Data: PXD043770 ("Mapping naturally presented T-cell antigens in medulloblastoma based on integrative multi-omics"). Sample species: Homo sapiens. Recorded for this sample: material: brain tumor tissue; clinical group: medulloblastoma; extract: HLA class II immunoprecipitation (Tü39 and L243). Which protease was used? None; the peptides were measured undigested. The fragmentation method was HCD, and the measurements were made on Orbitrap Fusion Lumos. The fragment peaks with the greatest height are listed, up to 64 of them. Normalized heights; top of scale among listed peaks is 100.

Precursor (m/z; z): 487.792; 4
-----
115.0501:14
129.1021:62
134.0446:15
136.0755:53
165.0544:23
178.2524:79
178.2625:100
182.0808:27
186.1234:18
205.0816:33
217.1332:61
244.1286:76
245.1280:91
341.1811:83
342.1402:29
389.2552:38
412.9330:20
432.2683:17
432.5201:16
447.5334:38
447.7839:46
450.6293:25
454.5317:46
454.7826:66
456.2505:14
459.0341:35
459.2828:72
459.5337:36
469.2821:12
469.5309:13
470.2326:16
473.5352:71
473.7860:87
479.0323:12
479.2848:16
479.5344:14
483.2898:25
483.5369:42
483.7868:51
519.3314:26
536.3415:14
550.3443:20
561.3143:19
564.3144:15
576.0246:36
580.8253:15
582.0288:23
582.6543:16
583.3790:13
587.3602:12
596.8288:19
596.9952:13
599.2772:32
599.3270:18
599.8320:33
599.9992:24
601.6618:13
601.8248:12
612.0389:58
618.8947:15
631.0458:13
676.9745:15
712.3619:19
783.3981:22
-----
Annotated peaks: 134.0446 = y1; 205.0816 = y2; 342.1402 = y3; 470.2326 = y4; 599.2772 = y5; 712.3619 = y6; 783.3981 = y7; 456.2505 = y8^2; 550.3443 = y14^3; 612.0389 = y16^3; 459.2828 = y16^4; 631.0458 = y17^3; 473.5352 = y17^4; 115.0501 = b2; 519.3314 = b10^2; 583.3790 = b11^2; 389.2552 = b11^3; 618.8947 = b12^2; 412.9330 = b12^3; 450.6293 = b13^3; 536.3415 = b15^3; 582.0288 = b16^3; 483.2898 = parent-H2O^4; 483.5369 = parent-NH3^4; 459.5337 = y16^4 M+1; 473.7860 = y17^4 M+1; 483.7868 = parent-NH3^4 M+1
Sequence: GGGQKVRLLKKALEKHAD
How sure: 99%
Other contenders: none
Theoretical neutral mass: 1947.1378 Da | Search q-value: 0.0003 | Measured neutral mass: 1947.139 Da | Order not shown by the fragments: G3-Q4, K5-K10